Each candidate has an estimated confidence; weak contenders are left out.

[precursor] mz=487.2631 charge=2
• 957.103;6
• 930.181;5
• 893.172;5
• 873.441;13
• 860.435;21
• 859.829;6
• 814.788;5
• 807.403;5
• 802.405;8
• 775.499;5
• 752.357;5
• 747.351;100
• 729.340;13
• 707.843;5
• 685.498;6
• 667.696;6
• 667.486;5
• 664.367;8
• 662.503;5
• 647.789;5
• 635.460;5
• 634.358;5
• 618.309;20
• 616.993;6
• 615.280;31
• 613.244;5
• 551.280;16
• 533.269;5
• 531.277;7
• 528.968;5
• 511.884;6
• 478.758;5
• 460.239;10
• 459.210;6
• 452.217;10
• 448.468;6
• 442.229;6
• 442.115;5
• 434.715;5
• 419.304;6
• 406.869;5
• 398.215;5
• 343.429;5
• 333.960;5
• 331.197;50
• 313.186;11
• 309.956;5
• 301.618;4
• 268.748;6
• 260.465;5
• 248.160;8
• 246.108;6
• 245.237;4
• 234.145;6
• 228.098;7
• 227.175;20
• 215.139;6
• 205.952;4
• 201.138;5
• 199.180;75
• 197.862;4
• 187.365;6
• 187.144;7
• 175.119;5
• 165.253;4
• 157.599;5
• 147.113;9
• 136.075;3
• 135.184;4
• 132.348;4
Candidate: IIESAEPSK (prob. 99%)
Modifications: none
Formula: C42H72N10O16
Calculated mass: 972.5128 Da
Precursor error: -1.2 ppm
Matched intensity: 50%
Neutral mass: 972.512 Da
Residues the ladder does not order: none
Peak annotations: 147.113 y1; 199.180 a2; 227.175 b2; 234.145 y2; 313.186 y3-H2O; 331.197 y3; 442.229 y4-H2O; 460.239 y4; 531.277 y5; 618.309 y6; 729.340 y7-H2O; 747.351 y7; 860.435 y8

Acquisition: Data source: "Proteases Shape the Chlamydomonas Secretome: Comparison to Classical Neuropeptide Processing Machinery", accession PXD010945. Organism of origin: Chlamydomonas reinhardtii. Experimental condition: material: soluble secretome of mating gametes; extract: SDS-PAGE gel slice, tryptic digest. The digestion used trypsin. What were the spectra measured on? Orbitrap Fusion.